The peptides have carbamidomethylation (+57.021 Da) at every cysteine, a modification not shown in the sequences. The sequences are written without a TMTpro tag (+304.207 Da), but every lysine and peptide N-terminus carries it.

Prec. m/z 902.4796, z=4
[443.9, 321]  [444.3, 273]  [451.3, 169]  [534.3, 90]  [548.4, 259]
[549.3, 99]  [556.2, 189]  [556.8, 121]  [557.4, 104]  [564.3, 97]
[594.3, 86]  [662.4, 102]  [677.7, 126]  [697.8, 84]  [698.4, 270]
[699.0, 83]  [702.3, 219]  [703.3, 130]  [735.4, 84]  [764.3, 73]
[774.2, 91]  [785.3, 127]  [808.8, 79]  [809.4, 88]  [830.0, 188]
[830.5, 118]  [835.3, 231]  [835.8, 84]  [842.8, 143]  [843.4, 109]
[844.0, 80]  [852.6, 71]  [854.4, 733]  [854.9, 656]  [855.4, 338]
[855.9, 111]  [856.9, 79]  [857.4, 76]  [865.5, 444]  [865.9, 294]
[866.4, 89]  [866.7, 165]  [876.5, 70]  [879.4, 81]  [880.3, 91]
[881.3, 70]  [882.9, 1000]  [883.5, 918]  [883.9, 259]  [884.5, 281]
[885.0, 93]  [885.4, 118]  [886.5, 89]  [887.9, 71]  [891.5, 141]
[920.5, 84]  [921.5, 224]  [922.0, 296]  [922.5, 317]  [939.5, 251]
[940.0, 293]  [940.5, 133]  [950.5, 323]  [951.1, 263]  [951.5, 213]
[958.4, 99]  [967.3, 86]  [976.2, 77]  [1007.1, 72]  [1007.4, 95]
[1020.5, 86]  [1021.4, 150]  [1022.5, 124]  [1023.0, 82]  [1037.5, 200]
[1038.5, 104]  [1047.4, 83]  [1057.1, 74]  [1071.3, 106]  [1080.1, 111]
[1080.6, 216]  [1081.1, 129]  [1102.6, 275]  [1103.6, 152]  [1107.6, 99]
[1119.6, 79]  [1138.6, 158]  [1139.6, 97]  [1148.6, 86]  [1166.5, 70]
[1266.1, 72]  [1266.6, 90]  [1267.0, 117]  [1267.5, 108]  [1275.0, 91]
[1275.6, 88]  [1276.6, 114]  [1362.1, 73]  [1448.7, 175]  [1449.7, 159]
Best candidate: LSLTSDPEEGDPLALGPESPGEPQPPQLK, probability 0.90
Modified residues: only the fixed ones | Elemental formula: C147[13C]14H258N34[15N]4O54 | Calculated mass: 3605.8962 Da | Precursor error: -1.9 ppm | Explained intensity: 27% | Backbone bonds with an ion: 9 of 28 | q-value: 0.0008
Annotation:
882.9 → y14^2
854.4 → y13^2
865.5 → b14^2
950.5 → b16^2
443.9 → y5^2
922.0 → b15^2
939.5 → y15^2
921.5 → b6
1448.7 → b11
451.3 → y1
1449.7 → b11 isotope
1276.6 → b9
1080.1 → y18^2
564.3 → y2
1119.6 → a8
1166.5 → y20^2

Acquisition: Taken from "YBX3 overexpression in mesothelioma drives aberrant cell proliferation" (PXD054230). The sample was sourced from Homo sapiens. OOPS (AGPC phase partition) interfaces and inputs solubilised in RapiGest, reduced, alkylated, trypsin digested, TMTpro labelled, high-pH reverse-phase fractionated; nano-LC C18 on Orbitrap Eclipse, DDA with TMT MS2/MS3. Experimental condition: material: cultured cells; mixed conditions: mesothelioma patient-derived cell lines 7T, 8T, 13T and healthy primary control cells. The proteins were cleaved with trypsin. Fragment ions were generated by CID. MS2 resolution: low (0.5 m/z tolerance).